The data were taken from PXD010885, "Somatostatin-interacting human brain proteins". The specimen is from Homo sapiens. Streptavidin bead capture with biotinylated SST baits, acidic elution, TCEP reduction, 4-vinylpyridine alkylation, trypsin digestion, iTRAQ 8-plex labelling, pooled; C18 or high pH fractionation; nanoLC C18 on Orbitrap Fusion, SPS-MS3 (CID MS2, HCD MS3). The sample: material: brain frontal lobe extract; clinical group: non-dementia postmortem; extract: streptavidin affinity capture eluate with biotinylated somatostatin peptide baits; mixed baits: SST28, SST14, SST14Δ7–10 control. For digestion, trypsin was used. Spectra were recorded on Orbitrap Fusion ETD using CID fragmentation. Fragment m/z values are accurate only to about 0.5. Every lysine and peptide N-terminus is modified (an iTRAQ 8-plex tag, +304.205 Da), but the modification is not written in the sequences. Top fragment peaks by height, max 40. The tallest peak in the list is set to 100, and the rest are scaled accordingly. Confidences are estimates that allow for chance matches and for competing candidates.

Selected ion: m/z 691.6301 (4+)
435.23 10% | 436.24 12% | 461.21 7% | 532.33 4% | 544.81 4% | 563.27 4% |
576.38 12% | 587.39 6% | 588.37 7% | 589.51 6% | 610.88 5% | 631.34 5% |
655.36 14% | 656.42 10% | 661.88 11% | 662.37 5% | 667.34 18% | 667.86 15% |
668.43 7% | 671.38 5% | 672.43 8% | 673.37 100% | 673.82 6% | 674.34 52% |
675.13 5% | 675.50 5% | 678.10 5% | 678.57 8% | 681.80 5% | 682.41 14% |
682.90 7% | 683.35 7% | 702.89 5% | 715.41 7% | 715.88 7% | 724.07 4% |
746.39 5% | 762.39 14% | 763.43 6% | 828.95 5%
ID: LNVTSTWNLASPLLSVSVDGTQR with an M+1 precursor
Posterior probability: 0.55
Precursor neutral mass: 2762.491 Da (M+1 peak)
Assigned peaks:
461.21	y4
532.33	b2
576.38	y5
631.34	b3
667.34	b9²⁺
762.39	y7
763.43	y7 M+1